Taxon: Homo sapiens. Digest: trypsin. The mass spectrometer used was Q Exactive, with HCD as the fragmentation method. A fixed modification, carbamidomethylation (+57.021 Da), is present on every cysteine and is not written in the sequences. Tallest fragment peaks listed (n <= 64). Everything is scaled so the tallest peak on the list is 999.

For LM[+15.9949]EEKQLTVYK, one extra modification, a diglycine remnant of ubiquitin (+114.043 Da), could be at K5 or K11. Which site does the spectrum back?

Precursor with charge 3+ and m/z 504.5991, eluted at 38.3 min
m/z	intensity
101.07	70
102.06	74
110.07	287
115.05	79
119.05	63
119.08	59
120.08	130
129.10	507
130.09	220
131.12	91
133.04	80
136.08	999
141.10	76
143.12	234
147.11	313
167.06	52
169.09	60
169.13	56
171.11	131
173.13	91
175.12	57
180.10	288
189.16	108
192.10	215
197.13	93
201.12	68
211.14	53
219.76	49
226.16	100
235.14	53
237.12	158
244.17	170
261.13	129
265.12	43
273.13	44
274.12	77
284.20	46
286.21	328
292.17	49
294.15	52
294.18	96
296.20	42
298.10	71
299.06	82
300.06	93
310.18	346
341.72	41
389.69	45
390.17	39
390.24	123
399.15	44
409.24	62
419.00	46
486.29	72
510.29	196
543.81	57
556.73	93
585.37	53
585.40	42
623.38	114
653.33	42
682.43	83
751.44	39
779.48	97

There is a fit between y1+ at 147.11, y2+ at 310.18 and y4+ at 510.29 and K5, and none between y1+ at 147.11, y2+ at 310.18 and y4+ at 510.29 and K11. The site is K5, that is, LM[+15.9949]EEK[+114.0429]QLTVYK.

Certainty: 99%
Labelled peaks:
m/z 136.08: Imm-Y
m/z 129.10: y1-H2O+
m/z 310.18: y2+
m/z 147.11: y1+
m/z 130.09: y1-NH3+
m/z 510.29: y4+
m/z 261.13: b2+
m/z 623.38: y5+
m/z 197.13: b2-CH4SO+
m/z 102.06: Imm-E
m/z 101.07: Imm-Q
m/z 409.24: y3+
m/z 292.17: y2-H2O+
m/z 751.44: y6+
m/z 390.17: b3+